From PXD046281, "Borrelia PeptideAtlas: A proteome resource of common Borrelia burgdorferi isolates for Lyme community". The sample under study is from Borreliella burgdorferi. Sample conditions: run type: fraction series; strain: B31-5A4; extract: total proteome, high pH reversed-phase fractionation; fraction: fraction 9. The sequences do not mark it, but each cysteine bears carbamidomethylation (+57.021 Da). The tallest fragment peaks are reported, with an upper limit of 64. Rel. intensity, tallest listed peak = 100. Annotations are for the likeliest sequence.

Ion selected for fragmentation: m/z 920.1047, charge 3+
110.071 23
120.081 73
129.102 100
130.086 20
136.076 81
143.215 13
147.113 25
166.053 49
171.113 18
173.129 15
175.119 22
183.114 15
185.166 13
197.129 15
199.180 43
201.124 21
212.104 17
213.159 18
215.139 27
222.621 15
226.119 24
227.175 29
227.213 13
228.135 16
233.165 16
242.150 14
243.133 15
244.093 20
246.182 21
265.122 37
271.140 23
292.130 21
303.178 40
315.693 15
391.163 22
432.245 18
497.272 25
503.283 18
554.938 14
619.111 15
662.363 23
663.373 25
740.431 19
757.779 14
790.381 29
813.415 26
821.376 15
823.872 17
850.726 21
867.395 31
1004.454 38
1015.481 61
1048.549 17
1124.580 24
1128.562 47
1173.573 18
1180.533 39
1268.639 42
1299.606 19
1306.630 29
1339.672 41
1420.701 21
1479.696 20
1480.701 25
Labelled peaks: none made
Call: unassigned
Precursor neutral mass: 2757.292 Da